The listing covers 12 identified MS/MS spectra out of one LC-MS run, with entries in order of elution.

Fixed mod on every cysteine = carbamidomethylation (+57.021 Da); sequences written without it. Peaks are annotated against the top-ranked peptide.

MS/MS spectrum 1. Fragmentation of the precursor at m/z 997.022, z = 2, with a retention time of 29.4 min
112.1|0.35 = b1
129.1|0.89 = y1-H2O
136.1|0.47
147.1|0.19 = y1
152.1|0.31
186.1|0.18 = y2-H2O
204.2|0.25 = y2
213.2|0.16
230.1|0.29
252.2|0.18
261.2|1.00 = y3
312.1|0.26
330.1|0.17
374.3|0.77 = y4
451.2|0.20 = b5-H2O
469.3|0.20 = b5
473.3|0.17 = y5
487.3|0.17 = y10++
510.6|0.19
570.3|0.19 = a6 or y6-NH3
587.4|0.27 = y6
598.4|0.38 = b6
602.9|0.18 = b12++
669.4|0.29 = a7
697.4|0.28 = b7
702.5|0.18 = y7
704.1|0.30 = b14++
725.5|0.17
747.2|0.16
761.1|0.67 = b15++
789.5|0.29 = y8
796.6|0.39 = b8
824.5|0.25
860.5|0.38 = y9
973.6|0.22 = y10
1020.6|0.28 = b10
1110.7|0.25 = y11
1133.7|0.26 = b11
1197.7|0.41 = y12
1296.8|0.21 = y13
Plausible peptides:
#1 [Gln->pyro-Glu]-QATKGEVVSHIASDNVLGGK | near certain
Intensity explained: 79%
Taxon: Escherichia coli

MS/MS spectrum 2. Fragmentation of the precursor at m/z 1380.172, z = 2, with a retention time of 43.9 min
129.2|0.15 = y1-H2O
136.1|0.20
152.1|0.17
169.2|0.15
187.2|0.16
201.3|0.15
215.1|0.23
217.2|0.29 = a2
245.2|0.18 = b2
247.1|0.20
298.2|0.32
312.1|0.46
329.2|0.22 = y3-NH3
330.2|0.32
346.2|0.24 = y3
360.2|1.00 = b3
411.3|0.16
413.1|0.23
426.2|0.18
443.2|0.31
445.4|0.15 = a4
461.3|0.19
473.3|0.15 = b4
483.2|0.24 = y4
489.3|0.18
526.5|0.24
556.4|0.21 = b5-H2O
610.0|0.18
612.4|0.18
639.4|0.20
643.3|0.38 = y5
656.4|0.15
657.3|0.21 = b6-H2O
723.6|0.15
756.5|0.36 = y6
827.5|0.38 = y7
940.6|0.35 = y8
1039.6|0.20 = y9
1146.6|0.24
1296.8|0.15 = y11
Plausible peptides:
#1 LMDLTTLNDDDTDEKVIALCHQAK | very likely
Intensity explained: 50%
Taxon: Escherichia coli

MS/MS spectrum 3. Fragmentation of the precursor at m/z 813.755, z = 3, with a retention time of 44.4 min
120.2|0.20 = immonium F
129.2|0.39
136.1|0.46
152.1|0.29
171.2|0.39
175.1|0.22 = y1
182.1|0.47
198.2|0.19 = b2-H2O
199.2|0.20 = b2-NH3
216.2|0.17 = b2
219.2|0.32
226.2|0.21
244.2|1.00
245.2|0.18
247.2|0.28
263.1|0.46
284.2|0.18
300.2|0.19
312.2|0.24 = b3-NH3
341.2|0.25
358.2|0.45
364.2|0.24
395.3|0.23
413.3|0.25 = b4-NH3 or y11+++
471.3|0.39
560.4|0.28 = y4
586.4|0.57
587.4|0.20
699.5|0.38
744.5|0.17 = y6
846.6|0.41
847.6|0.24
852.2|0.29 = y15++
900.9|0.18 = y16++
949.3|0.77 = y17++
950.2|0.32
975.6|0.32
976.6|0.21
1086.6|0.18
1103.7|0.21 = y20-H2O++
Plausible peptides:
#1 QSITLPPHLDTGSSNFALHTFR | very likely
Intensity explained: 27%
Taxon: Escherichia coli

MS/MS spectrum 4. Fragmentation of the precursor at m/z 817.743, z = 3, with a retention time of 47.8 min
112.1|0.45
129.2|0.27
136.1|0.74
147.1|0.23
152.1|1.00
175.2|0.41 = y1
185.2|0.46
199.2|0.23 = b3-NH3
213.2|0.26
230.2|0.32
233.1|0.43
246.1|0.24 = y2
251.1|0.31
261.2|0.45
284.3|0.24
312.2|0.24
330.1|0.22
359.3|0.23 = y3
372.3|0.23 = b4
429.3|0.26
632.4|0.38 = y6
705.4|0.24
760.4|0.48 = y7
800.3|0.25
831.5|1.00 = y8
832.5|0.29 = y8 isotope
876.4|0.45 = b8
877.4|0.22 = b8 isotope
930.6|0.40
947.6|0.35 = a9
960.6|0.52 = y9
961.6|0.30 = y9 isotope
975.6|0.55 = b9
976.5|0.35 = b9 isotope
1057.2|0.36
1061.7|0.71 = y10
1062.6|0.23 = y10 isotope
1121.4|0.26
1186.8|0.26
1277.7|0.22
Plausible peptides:
#1 SGARPEFMVIGNMTEAQATTLAR | near certain
Intensity explained: 48%
Taxon: Escherichia coli

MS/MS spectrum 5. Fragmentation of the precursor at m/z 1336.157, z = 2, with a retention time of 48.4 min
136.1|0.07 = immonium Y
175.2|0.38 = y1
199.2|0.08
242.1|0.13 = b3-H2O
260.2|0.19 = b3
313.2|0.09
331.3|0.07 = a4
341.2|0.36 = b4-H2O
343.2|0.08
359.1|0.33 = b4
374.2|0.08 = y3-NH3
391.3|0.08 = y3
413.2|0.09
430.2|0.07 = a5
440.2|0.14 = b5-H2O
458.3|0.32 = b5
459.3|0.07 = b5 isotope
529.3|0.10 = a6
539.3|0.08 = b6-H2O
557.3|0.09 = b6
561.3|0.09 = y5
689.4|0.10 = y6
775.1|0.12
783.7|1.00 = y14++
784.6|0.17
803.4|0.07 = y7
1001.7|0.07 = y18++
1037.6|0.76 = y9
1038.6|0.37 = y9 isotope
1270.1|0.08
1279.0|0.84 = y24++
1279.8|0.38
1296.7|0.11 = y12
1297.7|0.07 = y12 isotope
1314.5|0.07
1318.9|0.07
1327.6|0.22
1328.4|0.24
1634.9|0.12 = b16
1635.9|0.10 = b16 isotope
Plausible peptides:
#1 DGSVVVLGYTDRIGSDAYNQGLSER | near certain
Intensity explained: 79%
Taxon: Escherichia coli

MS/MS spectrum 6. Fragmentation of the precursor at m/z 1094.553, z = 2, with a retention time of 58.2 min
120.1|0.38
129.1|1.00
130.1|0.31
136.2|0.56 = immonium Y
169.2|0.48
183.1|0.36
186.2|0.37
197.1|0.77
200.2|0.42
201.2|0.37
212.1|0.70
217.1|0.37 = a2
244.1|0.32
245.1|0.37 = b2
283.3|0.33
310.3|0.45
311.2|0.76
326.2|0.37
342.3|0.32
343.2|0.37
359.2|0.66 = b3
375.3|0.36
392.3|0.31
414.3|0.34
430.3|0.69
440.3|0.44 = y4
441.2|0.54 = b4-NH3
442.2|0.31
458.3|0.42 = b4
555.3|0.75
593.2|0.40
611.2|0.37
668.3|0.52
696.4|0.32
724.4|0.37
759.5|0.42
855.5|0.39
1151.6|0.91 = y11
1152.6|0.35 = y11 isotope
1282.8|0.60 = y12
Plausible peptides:
#1 FPNVYGIDMPSATELIAHGR | very likely
Intensity explained: 28%
Taxon: Escherichia coli

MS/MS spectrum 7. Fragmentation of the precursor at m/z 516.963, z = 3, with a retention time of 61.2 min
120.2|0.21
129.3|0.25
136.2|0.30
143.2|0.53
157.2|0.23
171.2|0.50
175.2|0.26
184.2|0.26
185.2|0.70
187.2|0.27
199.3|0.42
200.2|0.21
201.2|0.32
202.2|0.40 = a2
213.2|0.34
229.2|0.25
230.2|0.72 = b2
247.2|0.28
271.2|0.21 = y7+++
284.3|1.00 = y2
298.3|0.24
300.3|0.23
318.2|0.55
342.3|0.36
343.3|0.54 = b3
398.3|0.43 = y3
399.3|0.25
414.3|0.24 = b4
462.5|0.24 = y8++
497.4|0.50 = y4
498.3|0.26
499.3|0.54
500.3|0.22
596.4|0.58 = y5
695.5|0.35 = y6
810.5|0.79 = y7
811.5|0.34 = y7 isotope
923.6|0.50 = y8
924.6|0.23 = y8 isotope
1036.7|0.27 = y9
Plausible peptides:
#1 NDIAVLLDVVVNHK | near certain
Intensity explained: 48%
Taxon: Escherichia coli

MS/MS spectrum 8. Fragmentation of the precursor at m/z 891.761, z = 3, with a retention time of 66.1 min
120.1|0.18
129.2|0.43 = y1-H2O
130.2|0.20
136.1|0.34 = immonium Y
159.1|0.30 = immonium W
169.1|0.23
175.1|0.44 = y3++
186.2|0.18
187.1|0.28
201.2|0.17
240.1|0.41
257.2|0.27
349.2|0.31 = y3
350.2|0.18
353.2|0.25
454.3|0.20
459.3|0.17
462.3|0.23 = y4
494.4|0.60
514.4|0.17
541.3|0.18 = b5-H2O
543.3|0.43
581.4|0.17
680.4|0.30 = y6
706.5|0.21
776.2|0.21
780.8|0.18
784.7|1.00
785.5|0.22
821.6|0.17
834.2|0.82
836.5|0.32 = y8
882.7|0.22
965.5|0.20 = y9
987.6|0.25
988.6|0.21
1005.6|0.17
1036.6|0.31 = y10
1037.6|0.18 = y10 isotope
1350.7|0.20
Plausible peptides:
#1 KNSQTGNWQAYDMIAEGVSMITTK | very likely
Intensity explained: 31%
Taxon: Escherichia coli

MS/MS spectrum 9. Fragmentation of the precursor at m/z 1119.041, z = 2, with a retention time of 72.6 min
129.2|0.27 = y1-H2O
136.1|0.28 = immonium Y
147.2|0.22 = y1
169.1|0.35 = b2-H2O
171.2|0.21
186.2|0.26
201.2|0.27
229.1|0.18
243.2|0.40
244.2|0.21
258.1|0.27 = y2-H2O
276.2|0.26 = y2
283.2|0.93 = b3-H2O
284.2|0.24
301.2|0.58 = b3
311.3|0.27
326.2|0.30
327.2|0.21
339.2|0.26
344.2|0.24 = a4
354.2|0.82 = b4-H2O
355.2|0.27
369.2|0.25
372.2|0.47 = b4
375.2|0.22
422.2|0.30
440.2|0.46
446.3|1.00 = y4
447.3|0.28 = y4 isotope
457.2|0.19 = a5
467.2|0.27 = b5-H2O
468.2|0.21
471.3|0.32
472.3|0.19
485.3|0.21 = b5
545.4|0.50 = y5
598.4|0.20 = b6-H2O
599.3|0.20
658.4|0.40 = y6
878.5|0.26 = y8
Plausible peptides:
#1 EGNALMQDLEEEGYLVGLEK | very likely
Intensity explained: 60%
Taxon: Escherichia coli

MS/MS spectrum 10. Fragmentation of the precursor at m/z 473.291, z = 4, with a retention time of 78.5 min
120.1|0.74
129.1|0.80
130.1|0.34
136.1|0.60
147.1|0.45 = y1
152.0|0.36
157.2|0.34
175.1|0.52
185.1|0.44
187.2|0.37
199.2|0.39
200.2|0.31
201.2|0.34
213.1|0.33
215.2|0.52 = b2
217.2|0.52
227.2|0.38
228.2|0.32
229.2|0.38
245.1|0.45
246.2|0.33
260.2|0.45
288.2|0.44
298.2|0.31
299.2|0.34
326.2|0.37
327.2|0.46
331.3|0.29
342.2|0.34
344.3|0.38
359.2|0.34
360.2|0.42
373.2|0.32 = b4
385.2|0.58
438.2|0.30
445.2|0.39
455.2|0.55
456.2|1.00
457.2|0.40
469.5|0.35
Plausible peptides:
#1 VDTGGLALLLHLIDLAKK | very likely
Intensity explained: 8%
Taxon: Escherichia coli

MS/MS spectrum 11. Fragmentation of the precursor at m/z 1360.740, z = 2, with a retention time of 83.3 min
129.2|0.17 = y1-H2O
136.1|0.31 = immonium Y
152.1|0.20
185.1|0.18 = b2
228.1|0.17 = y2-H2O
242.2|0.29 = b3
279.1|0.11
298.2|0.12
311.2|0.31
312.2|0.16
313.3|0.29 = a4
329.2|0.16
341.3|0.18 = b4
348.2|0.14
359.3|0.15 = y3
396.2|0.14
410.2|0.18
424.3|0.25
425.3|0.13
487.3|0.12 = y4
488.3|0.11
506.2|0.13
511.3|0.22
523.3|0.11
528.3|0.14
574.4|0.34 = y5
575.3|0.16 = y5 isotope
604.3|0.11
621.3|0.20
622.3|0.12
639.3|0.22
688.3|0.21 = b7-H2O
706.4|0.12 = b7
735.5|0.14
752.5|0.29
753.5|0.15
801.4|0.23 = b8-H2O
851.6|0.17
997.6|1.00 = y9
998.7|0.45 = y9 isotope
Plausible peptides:
#1 IAGVYDSLYTAIENNVPVNLSQLVK | very likely
Intensity explained: 52%
Taxon: Escherichia coli

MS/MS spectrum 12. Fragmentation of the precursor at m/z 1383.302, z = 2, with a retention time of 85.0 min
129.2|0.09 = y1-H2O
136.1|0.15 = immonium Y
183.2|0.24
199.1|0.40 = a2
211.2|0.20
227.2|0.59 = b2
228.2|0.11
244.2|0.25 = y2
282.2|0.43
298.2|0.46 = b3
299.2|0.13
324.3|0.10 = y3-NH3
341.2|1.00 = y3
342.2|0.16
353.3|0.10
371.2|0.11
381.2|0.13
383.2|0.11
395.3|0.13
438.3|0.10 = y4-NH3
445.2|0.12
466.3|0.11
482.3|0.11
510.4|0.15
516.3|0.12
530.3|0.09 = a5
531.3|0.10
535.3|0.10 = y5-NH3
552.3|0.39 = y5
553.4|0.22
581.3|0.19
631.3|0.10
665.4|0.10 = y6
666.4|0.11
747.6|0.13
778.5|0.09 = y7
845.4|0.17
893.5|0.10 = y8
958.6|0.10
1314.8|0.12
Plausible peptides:
#1 LIAYPIAVEALSLIYNKDLLPNPPK | very likely
Intensity explained: 52%
Taxon: Escherichia coli

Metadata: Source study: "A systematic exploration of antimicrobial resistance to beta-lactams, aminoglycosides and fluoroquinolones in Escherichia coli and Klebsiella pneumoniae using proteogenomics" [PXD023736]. Species sampled: Escherichia coli. Conditions of this sample: material: cell pellet; medium: Mueller-Hinton II broth; time: overnight culture. Proteolysis: trypsin. Instrument and fragmentation method: Orbitrap Fusion Lumos, HCD. Fragment tolerance: 0.5 m/z.